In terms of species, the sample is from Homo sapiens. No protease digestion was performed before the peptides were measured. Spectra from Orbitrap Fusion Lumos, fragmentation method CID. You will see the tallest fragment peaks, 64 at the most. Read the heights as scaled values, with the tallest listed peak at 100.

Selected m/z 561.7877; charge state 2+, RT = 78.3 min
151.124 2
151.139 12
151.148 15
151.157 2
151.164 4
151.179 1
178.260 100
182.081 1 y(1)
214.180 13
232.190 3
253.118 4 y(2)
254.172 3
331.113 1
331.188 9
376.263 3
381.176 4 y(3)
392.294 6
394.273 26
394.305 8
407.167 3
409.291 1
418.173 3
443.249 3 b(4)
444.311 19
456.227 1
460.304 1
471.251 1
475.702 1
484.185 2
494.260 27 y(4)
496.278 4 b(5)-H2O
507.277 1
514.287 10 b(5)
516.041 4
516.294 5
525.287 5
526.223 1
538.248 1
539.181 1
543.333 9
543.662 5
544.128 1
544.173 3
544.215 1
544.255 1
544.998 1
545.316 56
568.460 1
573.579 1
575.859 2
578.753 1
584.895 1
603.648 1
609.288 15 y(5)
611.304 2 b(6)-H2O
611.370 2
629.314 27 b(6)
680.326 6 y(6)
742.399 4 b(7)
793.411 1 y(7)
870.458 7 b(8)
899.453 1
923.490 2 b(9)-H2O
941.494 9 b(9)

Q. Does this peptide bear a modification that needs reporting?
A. No modification to report.

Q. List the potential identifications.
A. ESILADLQAY (confident)